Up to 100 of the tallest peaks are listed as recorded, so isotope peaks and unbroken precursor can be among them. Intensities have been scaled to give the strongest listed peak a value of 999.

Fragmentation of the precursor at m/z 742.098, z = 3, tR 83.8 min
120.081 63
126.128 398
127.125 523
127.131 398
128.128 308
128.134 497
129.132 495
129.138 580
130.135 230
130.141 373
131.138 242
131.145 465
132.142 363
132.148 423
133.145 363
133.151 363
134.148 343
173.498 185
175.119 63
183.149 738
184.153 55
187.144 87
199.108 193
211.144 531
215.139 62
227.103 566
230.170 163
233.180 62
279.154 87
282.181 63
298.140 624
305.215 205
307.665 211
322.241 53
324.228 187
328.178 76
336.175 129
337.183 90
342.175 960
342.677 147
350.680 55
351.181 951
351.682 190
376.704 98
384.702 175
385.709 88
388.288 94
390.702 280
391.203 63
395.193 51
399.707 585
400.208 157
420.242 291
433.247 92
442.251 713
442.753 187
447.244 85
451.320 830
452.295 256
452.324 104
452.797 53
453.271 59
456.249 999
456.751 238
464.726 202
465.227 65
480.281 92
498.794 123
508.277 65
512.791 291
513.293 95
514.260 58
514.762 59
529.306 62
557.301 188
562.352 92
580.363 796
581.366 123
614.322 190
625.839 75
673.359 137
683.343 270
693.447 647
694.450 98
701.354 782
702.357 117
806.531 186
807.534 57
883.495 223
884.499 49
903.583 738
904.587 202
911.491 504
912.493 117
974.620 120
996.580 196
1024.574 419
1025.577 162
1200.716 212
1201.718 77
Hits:
- [TMTpro]-DHGSPLLPEAPLLEK[TMTpro] - confident
Mods: a TMTpro tag on the N-terminus and a TMTpro tag on K15 | Chemical formula: C89[13C]14H168N20[15N]4O29 | Bonds covered: 13 of 14 | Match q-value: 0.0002 | Source protein: Receptor-type tyrosine-protein phosphatase N2 (Ptprn2, Q63475) | Organism: Rattus norvegicus | Stretches of unproven order: P8-E9
Peaks accounted for: 456.249 is b6²⁺, 342.175 is b4-H2O²⁺, 351.181 is b4²⁺, 451.320 is y1, 580.363 is y2, 701.354 is b4, 903.583 is y5, 183.149 is internal-PL-CO, 693.447 is y3, 298.140 is internal-PEA, 399.707 is b5²⁺, 129.138 is reporter, 227.103 is internal-PE, 211.144 is internal-PL, 127.125 is reporter, 911.491 is b6, 128.134 is reporter, 129.132 is reporter, 131.145 is reporter, 132.148 is reporter, 1024.574 is b7, 127.131 is reporter, 126.128 is reporter, 130.141 is reporter, 132.142 is reporter, 133.145 is reporter, 133.151 is reporter, 134.148 is reporter, 128.128 is reporter, 420.242 is b1, 512.791 is b7²⁺, 390.702 is b5-H2O²⁺, 683.343 is b4-H2O, 452.295 is y5²⁺, 131.138 is reporter, 456.751 is b6²⁺+i, 130.135 is reporter, 883.495 is a6, 1200.716 is y8, 307.665 is b3²⁺, 305.215 is tag ion, 904.587 is y5+i, 996.580 is a7, 199.108 is internal-PE-CO, 351.682 is b4²⁺+i, 614.322 is b3, 557.301 is b2, 324.228 is internal-PLL, 806.531 is y4, 1025.577 is b7+i, 400.208 is b5²⁺+i, 342.677 is b4-H2O²⁺+i, 673.359 is a4, 581.366 is y2+i, 974.620 is y6, 702.357 is b4+i, 912.493 is b6+i, 452.324 is y1+i, 694.450 is y3+i, 513.293 is b7²⁺+i, 562.352 is y2-H2O, 279.154 is b2²⁺, 447.244 is b6-H2O²⁺, 1201.718 is y8+i, 625.839 is b9²⁺, 508.277 is internal-PEAPL, 282.181 is internal-APL, 391.203 is b5-H2O²⁺+i, 529.306 is a2, 453.271 is internal-LLPE, 807.534 is y4+i, 184.153 is internal-PL-CO+i, 452.797 is y5²⁺+i, 395.193 is internal-PEAP, 884.499 is a6+i

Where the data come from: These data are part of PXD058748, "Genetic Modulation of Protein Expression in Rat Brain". Sample source (organism): Rattus norvegicus. Recorded for this sample: material: whole brain. Digestion protease: trypsin. Mass spectrometer Orbitrap Fusion, fragmentation HCD.